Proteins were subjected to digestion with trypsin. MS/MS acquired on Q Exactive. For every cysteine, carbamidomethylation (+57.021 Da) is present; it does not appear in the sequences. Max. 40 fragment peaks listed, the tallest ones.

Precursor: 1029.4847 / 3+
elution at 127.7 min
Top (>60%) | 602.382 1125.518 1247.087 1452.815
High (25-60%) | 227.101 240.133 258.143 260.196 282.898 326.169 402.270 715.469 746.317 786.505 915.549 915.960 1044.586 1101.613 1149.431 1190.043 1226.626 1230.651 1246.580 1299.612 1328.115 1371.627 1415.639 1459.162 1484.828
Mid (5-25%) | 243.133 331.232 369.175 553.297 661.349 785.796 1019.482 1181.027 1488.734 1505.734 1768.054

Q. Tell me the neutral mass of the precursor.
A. Using (m/z − 1.00728) × 3, the mass is 3085.432 Da.

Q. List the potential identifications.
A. GLSSSYLEPDRYDDEEEGEEAISLAAIK (99%)

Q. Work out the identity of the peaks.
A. 227.101 (internal EP); 240.133 (b3-H2O); 243.133 (internal LE); 258.143 (b3); 260.196 (y2); 331.232 (y3); 402.270 (y4); 602.382 (y6); 715.469 (y7); 786.505 (y8); 915.549 (y9); 1019.482 (y18(2+)); 1044.586 (y10); 1101.613 (y11); 1125.518 (y20(2+)); 1181.027 (y21-H2O(2+)); 1190.043 (y21(2+)); 1230.651 (y12); 1246.580 (y22(2+)); 1247.087 (y22(2+) iso1); 1328.115 (y23(2+)); 1371.627 (y24(2+)); 1488.734 (y14)

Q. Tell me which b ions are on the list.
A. b3.